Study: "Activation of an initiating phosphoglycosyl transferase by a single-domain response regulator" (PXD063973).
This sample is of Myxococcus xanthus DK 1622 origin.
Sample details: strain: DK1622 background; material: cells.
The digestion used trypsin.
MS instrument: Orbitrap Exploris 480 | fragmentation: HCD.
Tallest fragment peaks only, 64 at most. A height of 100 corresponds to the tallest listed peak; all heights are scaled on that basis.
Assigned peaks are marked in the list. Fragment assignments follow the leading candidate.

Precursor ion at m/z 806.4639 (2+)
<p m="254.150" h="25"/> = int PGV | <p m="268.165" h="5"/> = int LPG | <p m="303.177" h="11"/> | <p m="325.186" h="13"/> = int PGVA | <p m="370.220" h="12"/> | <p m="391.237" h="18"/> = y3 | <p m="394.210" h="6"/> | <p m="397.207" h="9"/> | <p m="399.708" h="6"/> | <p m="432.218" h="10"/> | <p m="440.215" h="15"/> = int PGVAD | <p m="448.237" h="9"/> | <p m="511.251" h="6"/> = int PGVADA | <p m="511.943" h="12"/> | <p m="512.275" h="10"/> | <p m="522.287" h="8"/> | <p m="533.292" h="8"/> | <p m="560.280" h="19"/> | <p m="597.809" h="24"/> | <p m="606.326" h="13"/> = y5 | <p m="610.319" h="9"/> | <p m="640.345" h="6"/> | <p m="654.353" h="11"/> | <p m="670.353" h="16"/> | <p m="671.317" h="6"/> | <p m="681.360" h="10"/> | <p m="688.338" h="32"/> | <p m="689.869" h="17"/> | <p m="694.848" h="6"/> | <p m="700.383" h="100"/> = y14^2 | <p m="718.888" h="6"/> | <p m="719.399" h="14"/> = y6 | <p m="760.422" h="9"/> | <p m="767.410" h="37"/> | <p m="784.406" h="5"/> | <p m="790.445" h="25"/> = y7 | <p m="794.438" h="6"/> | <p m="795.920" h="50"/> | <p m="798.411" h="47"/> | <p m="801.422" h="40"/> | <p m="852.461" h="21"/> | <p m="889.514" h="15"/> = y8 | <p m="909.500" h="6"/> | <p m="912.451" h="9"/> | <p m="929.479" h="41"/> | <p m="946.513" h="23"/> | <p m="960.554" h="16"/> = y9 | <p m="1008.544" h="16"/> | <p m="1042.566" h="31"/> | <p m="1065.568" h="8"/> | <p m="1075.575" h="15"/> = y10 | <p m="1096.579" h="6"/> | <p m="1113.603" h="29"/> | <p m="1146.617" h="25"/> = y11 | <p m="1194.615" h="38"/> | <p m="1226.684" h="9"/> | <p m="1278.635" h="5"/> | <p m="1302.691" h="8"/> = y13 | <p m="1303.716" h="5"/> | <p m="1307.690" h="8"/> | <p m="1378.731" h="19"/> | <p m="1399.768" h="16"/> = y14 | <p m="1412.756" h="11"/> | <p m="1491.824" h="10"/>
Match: VLPGVADAVAISQPFK (confidence 0.90)
Chemical formula: C75H122N18O21; Share of listed intensity explained: 30%; Protein: Phospho-2-dehydro-3-deoxyheptonate aldolase (aroF, Q1CZH7); Observed mass: 1610.913 Da
Likely co-fragmented peptide: VRLDADQPLGELALQLQQEQR, charge 3, m/z 807.44; its peaks: y2 303.177, y3 432.218, y4 560.280, b6 670.353, y5 688.338, b7 798.411, y6 801.422, y7 929.479, b9 1008.544, y8 1042.566, b10 1065.568, y9 1113.603, b11 1194.615, y10 1226.684, b12 1307.690, b13 1378.731, y12 1412.756, b14 1491.824